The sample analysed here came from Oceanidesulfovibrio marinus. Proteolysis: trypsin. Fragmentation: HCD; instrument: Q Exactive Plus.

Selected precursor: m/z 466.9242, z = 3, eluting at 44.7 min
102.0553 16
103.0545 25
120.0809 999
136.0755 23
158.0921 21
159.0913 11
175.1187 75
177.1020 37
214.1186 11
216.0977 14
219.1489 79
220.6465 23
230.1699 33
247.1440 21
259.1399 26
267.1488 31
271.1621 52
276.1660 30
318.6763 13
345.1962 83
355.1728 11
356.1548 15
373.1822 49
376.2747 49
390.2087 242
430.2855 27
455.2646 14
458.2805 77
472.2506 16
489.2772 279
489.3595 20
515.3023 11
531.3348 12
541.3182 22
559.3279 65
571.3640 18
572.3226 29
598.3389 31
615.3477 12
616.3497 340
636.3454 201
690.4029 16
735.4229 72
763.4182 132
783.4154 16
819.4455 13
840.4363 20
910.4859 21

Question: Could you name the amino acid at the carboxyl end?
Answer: Arginine [R].

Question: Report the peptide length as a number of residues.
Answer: Residue count: 10.

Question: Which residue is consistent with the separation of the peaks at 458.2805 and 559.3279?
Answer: The residue mass of threonine (T) is 101.0477, which matches the gap of 101.0474.

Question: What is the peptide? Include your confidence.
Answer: [+229.1629]-DLTGFFVNTR
Probability correct: 99%
Alternative assignments: none in contention

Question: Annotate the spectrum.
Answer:
m/z 120.0809: imm F
m/z 158.0921: y1-NH3
m/z 175.1187: y1
m/z 214.1186: internal VN
m/z 216.0977: internal NT
m/z 219.1489: internal FV-CO
m/z 230.1699: intact tag
m/z 247.1440: internal FV
m/z 259.1399: y2-NH3
m/z 276.1660: y2
m/z 318.6763: y5++
m/z 345.1962: b1
m/z 373.1822: y3-NH3
m/z 390.2087: y3
m/z 430.2855: a2
m/z 458.2805: b2
m/z 472.2506: y4-NH3
m/z 489.2772: y4
m/z 531.3348: a3
m/z 541.3182: b3-H2O
m/z 559.3279: b3
m/z 598.3389: b4-H2O
m/z 616.3497: b4
m/z 636.3454: y5
m/z 735.4229: a5
m/z 763.4182: b5
m/z 783.4154: y6
m/z 840.4363: y7
m/z 910.4859: b6

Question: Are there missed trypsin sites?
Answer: Missed sites: 0.

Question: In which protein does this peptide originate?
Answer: Uncharacterized protein (DQK91_17765, A0A6P1ZCB2), residues 49 to 58.